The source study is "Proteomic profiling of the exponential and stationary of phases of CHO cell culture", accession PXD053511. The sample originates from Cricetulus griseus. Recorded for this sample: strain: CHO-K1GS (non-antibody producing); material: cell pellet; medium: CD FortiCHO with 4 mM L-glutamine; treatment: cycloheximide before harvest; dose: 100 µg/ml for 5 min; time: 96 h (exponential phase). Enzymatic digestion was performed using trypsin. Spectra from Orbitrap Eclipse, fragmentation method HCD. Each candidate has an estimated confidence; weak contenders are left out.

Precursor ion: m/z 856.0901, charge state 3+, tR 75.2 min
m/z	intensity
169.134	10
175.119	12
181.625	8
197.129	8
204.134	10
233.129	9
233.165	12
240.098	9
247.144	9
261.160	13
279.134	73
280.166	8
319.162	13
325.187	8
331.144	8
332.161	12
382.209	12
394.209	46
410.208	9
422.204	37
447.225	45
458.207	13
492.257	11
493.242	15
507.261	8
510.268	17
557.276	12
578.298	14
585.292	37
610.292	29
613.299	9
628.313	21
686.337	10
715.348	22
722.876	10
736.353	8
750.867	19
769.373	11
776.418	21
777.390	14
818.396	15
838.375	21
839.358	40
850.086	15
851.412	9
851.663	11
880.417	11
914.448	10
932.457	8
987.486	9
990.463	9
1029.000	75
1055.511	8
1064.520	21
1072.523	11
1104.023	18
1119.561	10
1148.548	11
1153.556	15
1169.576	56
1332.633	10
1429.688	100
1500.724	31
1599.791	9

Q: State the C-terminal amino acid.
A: R, that is, arginine.

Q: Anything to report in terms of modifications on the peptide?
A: Yes, the following: carbamidomethylation on C10.

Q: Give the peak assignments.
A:
1429.688: y12
1029.000: y18 2+
1169.576: y10
422.204: b5-NH3
585.292: y10 2+
1500.724: y13
715.348: y12 2+
628.313: int PSIC(+57.02)VA
1064.520: y19 2+
750.867: y13 2+
510.268: b6
493.242: y8 2+
850.086: prec-H2O 3+
777.390: y6
458.207: int PSIC(+57.02)
332.161: int APY
175.119: y1
557.276: int PSIC(+57.02)V
1072.523: y9
880.417: y15 2+
492.257: b6-H2O
1119.561: b12-H2O
169.134: int PV-CO
914.448: y7
1332.633: y11
1599.791: y14
331.144: int C(+57.02)VA
325.187: int GPVA
197.129: int PV

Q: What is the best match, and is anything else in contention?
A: QGGPVAPSIC(+57.02)VAPYPSAHSLESWR [near certain, 99%]

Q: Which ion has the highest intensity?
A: Peak m/z 1429.688 -> y12: the last 12 residues (PYPSAHSLESWR), charge 1+.